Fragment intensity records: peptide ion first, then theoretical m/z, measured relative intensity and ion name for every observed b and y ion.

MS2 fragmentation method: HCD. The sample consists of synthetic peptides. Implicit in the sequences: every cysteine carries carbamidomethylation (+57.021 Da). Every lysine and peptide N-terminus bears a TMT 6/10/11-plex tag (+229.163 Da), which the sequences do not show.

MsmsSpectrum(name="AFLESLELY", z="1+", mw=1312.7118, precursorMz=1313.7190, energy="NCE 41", mz_array=[182.0812,301.2073,448.2757,561.3598,690.4024,777.4344,890.5185,1019.5611], intensity_array=[10,970,1000,480,700,410,50,40], label=["y1","b1","b2","b3","b4","b5","b6","b7"])

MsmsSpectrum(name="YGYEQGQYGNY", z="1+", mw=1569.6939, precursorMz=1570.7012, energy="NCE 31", mz_array=[393.2336,450.2550,613.3184,742.3609,870.4195,927.4410,1055.4995,1218.5629,1275.5844,1389.6273], intensity_array=[270,300,410,740,590,510,1000,400,210,250], label=["b1","b2","b3","b4","b5","b6","b7","b8","b9","b10"])

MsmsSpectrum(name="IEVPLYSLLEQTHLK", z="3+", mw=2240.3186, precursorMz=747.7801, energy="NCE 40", mz_array=[313.7130,343.2543,364.2368,376.2757,472.2969,489.3598,492.7874,549.3295,571.3653,626.4187,668.4180,727.4664,781.5021,855.5250,944.5654,984.5676,1031.5974,1097.6516,1144.6815,1210.7357,1257.7656,1297.7677,1386.8082], intensity_array=[140,120,30,600,570,580,10,10,1000,300,90,190,650,70,140,90,190,50,50,10,20,10,20], label=["y3++","b1","y4++","y1","b2","y2","y6++","y7++","b3","y3","b4","y4","b5","y5","b6","y6","b7","y7","b8","y8","b9","y9","b10"])